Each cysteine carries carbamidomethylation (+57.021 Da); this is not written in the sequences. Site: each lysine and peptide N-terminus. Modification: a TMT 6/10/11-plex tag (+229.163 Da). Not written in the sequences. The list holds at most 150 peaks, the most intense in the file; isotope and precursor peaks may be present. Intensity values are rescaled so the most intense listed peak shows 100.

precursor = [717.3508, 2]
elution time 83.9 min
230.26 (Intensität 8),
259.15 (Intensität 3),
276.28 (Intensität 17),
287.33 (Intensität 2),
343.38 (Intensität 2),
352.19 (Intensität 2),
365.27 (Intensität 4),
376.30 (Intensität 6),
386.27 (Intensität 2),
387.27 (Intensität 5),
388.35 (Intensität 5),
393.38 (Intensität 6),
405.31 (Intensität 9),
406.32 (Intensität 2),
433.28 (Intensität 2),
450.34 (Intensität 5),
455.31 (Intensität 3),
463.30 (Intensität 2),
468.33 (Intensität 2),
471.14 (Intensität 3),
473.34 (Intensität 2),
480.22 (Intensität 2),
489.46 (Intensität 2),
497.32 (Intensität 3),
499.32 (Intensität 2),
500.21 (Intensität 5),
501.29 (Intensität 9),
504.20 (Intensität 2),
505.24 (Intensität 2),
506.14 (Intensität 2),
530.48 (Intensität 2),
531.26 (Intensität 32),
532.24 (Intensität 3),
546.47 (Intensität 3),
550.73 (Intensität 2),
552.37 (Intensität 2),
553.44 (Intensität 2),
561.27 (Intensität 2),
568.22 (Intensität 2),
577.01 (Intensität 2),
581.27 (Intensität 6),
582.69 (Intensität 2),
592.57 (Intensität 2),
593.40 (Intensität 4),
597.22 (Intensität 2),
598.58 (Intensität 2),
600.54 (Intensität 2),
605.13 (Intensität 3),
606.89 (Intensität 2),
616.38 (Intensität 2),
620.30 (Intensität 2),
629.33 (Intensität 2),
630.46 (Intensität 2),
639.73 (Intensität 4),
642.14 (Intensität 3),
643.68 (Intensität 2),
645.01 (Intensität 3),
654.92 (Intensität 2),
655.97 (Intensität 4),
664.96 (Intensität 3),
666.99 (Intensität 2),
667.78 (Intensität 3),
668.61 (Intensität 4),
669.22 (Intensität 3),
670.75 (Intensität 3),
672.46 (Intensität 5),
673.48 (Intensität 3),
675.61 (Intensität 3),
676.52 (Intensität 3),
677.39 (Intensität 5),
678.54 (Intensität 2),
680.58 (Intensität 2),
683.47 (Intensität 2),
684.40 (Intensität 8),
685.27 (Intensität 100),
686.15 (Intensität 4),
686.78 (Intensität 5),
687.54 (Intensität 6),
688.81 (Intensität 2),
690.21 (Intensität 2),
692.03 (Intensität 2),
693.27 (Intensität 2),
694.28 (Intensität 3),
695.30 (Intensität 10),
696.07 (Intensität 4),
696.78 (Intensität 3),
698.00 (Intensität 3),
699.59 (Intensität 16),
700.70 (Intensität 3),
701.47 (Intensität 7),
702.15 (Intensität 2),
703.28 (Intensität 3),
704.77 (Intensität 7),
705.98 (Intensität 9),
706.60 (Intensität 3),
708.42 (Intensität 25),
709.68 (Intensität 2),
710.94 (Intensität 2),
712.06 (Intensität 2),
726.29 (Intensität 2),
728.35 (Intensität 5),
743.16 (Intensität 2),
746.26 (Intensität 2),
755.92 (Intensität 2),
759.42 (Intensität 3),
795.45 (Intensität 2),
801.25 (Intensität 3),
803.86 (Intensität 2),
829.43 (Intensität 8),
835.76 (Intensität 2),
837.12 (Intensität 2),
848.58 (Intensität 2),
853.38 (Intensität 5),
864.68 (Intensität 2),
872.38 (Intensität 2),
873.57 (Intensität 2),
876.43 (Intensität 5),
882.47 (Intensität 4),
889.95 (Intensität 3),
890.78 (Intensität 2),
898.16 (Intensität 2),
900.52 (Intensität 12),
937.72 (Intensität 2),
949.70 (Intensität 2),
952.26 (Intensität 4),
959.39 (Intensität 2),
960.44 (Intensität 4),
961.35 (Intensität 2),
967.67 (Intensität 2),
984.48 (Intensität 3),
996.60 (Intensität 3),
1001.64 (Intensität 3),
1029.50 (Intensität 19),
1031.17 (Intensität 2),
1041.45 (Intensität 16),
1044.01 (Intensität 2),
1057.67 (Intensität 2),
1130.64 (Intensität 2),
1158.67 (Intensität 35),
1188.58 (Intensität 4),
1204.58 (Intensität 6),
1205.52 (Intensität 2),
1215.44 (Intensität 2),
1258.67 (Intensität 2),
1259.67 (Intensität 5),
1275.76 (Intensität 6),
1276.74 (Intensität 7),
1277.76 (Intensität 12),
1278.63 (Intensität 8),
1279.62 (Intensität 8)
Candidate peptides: {"YGMFTAEETR": 0.99}
Formula: C60[13C]4H97N14[15N]O20S
Precursor error: +0.8 ppm
Share of listed intensity explained: 25%
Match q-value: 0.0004
Protein match: HECT-type E3 ubiquitin transferase (PAPYR_6785, A0ABQ8ULL0)
Protein positions: 440-449
Taxon: Paratrimastix pyriformis
Neutral mass: 1432.687 Da
Residues the ladder does not order: none
Assigned peaks: 1158.67: b8 | 708.42: prec-H2O^2 | 1029.50: b7 | 276.28: y2 | 1041.45: y9 | 900.52: b6 | 405.31: y3 | 829.43: b5 | 581.27: b3 | 393.38: b1 | 853.38: y7 | 450.34: b2 | 1259.67: b9 | 728.35: b4 | 365.27: a1 | 882.47: b6-H2O | 984.48: y8 | 406.32: y3 13C

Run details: The sample was obtained from Paratrimastix pyriformis. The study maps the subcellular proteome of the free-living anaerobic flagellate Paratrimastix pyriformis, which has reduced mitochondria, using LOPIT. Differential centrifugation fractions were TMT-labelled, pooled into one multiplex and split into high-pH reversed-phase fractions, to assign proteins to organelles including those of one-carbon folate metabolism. The sample: material: cells; tmt channels: differential centrifugation subcellular fractions (LOPIT). Cleavage enzyme: trypsin. Fragment spectra were generated by CID and measured on Orbitrap Fusion. Fragment m/z values are accurate only to about 0.5.